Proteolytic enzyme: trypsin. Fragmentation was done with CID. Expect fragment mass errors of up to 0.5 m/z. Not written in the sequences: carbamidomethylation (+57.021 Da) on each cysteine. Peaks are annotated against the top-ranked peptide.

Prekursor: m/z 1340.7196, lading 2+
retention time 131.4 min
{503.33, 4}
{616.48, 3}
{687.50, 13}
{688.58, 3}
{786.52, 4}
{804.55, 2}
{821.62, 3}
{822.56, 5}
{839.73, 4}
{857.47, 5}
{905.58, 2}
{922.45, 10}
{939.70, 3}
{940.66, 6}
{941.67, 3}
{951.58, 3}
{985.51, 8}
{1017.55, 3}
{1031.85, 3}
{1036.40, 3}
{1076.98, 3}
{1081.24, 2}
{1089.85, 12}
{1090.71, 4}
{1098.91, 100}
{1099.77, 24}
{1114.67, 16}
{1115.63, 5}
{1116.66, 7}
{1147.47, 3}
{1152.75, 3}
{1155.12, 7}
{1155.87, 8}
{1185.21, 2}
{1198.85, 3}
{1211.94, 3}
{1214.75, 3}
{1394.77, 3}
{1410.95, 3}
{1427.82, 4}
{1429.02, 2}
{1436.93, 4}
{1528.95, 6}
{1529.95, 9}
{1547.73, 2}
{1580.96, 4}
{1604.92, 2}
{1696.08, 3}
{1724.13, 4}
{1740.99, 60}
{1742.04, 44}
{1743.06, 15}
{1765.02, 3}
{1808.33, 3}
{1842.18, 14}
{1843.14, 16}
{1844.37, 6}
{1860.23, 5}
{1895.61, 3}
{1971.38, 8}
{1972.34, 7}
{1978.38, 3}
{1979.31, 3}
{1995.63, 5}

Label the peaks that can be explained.
503.33 = y4; 616.48 = y5 +L; 687.50 = y6 +A; 786.52 = y7 +V; 857.47 = y8 +A; 1114.67 = y10 +EQ; 1427.82 = y13 +VTL; 1528.95 = y14 +T; 1740.99 = y16 +PD; 1842.18 = y17 +T; 1098.91 = y21(2+); 1155.12 = y22(2+) +L; 1198.85 = y23(2+) +S; 940.66 = b10; 1152.75 = b12 +PD; 1410.95 = y13-NH3; 1089.85 = y21-H2O(2+); 821.62 = b9-H2O; 922.45 = b10-H2O; 985.51 = y9 or y19(2+); 688.58 = y6 13C; 941.67 = b10 13C; 1115.63 = y10 13C; 1429.02 = y13 13C; 1742.04 = y16 13C; 1843.14 = y17 13C

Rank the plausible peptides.
VNASLPEGATPDTVTLEQAVALINEK
Estimated probability: 90%

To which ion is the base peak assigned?
Assignment for m/z 1098.91: y21(2+), i.e. the last 21 residues (PEGATPDTVTLEQAVALINEK), charge 2+.